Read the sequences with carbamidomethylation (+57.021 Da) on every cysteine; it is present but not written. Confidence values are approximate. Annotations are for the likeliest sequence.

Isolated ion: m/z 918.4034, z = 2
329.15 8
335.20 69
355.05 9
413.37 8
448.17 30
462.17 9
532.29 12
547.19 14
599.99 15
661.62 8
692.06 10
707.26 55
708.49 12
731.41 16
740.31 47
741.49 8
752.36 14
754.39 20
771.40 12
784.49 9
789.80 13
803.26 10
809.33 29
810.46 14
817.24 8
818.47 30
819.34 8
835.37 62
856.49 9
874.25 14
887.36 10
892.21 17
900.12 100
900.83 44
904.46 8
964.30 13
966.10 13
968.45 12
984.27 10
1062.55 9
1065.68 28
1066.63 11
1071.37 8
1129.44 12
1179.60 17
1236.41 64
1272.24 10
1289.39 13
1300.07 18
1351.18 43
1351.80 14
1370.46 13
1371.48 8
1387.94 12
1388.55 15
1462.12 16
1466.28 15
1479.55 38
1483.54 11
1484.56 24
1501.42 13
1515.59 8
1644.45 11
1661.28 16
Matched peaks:
* 329.15 = a4
* 335.20 = y2
* 448.17 = y3
* 547.19 = y4
* 599.99 = b6
* 707.26 = y5
* 740.31 = y12^2
* 771.40 = b8
* 789.80 = y13^2
* 817.24 = y6-H2O
* 835.37 = y6
* 964.30 = y7
* 984.27 = b10-NH3
* 1129.44 = b11
* 1179.60 = y9
* 1236.41 = y10
* 1289.39 = b12
* 1351.18 = y11
* 1370.46 = b13-H2O
* 1388.55 = b13
* 1479.55 = y12
* 1483.54 = b14-H2O
* 1484.56 = b14-NH3
* 1501.42 = b14
Putative peptide: AEGVQDGNTEQCVICR - firm
Elemental formula: C71H118N24O29S2; Share of listed intensity explained: 49%; Backbone bonds with an ion: 12 of 15; Measured neutral mass: 1834.792 Da; Residues the ladder does not order: A1-G3, C15-R16

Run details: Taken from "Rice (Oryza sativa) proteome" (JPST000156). The sample analysed here came from Oryza sativa. Sample details: material: undifferentiated cultured cells; extract: tryptic digest; fraction: SCX fraction 1. Proteins were subjected to digestion with trypsin. The measurements were made on LTQ Orbitrap. Fragment masses are of low resolution, good to about 0.5 m/z.